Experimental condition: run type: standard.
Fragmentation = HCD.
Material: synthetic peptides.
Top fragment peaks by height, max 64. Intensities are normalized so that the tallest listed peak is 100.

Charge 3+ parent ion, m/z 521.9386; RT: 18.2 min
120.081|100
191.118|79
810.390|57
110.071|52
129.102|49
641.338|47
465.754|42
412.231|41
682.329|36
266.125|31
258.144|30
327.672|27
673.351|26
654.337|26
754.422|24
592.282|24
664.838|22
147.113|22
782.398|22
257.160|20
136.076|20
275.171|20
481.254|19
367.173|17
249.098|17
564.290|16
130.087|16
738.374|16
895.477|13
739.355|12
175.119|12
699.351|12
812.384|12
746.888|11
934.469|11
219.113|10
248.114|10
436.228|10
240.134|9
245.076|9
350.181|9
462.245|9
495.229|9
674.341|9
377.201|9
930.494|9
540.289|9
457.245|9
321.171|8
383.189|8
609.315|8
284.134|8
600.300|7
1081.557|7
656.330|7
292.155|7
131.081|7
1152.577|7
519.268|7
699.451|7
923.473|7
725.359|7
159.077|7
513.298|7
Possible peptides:
1) AFSRGYQLTQHQK - 0.99
PTMs: none
Elemental formula: C69H106N22O20
Calculated monoisotopic mass: 1562.7954 Da
Bonds covered: 11 of 12
Ions assigned:
  110.071 imm(H)
  120.081 imm(F)
  129.102 y1-H2O
  130.087 y1-NH3
  136.076 imm(Y)
  147.113 y1
  191.118 a2
  219.113 b2
  257.160 y2-H2O
  258.144 y2-NH3
  266.125 internal-QH
  275.171 y2
  321.171 y5(2+)
  367.173 internal-TQH
  412.231 y3
  462.245 b4
  495.229 internal-TQHQ
  519.268 b5
  540.289 y4
  641.338 y5
  654.337 a6
  664.838 y11-NH3(2+)
  673.351 y11(2+)
  682.329 b6
  738.374 y12-NH3(2+)
  746.888 y12(2+)
  754.422 y6
  782.398 a7
  810.390 b7
  895.477 a8
  923.473 b8
  1152.577 b10